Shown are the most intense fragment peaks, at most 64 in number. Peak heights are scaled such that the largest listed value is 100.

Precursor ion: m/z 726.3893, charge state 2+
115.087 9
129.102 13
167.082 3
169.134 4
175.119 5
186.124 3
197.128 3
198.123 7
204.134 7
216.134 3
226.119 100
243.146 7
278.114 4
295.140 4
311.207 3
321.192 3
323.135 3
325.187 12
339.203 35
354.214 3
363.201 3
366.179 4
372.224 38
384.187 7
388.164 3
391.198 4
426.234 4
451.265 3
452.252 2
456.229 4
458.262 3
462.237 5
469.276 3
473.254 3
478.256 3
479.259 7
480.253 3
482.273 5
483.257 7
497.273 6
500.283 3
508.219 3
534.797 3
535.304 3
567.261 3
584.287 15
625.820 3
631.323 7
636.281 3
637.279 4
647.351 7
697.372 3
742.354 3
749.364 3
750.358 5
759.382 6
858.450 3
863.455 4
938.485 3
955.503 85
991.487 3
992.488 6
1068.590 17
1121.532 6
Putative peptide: ASPQLPVQMQPAGK (prob. 0.99)
Elemental formula: C63H106N18O19S | Share of listed intensity explained: 78% | Bond coverage: 9 of 13 | From protein: G protein pathway suppressor 2 (GPS2, Q13227) | Protein positions: 287-300 | Neutral mass: 1450.764 Da | Residues whose order the peaks leave open: A1-S2, P3-Q4, P11-A12, G13-K14
Marked peaks: y1-18 at 129.102, int(PV-28) at 169.134, y2-18 at 186.124, int(PV) at 197.128, int(PQ-28) at 198.123, y2 at 204.134, int(PQ) at 226.119, int(PVQ) at 325.187, int(PQL) at 339.203, y4-18 at 354.214, b4-18 at 366.179, y4 at 372.224, b4 at 384.187, int(QMQ) at 388.164, int(SPQL) at 426.234, int(PVQM) at 456.229, a5 at 469.276, y9^2 at 478.256, b5-18 at 479.259, y5-17 at 483.257, b5 at 497.273, y5 at 500.283, y10^2 at 534.797, y10^2 13C at 535.304, int(PVQMQ) at 584.287, y6 at 631.323, y12^2 at 647.351, y7-17 at 742.354, y7 at 759.382, y8 at 858.450, y9-17 at 938.485, y9 at 955.503, y10 at 1068.590

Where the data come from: Derived from Homo sapiens. For these spectra the fragmentation method was HCD.